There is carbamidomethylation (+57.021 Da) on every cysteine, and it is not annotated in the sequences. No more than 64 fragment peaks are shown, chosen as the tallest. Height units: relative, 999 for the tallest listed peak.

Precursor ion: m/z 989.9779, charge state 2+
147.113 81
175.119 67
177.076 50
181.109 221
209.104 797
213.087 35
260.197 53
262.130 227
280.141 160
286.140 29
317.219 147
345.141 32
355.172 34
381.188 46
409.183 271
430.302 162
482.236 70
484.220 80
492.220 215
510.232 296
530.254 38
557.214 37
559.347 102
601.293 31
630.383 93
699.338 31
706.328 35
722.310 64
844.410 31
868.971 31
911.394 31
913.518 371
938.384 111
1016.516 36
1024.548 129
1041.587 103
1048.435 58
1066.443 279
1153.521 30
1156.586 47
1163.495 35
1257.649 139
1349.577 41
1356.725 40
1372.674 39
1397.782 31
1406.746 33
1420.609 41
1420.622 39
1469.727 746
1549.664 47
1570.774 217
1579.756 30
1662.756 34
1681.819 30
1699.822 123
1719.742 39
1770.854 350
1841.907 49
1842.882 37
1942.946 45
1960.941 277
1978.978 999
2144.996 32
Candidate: HAAETPDTDQPWAELGLK
Match confidence: 0.99
Mods: none
Molecular formula: C87H131N23O30
Calculated monoisotopic mass: 1977.9432 Da
Mass error: -1.0 ppm
Explained intensity: 73%
Backbone bonds with an ion: 16 of 17
Protein: Phosphoribosylformylglycinamidine synthase subunit PurL (purL, A0ABY3Z3V4)
Organism: Streptomyces rimosus
Measured neutral mass: 1977.941 Da
Residues the ladder does not order: T8-D9
Interpreted peaks: y(1) 147.11, a(2) 181.11, b(2) 209.10, int(PD) 213.09, y(2) 260.20, b(3)-H2O 262.13, b(3) 280.14, y(3) 317.22, int(TDQ) 345.14, a(4) 381.19, b(4) 409.18, y(4) 430.30, a(5) 482.24, int(PWAE) 484.22, b(5)-H2O 492.22, b(5) 510.23, y(5) 559.35, y(6) 630.38, b(7) 722.31, y(8) 913.52, b(9) 938.38, y(9)-NH3 1024.55, b(10)-H2O 1048.44, b(10) 1066.44, b(11) 1163.50, y(11) 1257.65, b(12) 1349.58, y(12) 1372.67, b(13) 1420.61, y(13) 1469.73, b(14) 1549.66, y(14) 1570.77, b(15) 1662.76, y(15)-H2O 1681.82, y(15) 1699.82, y(16) 1770.85, y(17) 1841.91

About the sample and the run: This one is from Streptomyces rimosus subsp. rimosus. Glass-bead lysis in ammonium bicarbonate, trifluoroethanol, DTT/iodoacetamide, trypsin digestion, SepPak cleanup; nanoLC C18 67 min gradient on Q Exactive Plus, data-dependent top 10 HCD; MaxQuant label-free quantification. Sample details: material: cells. The digestion used trypsin. Fragment m/z values are singly charged equivalents where a charge could be assigned, and as recorded otherwise.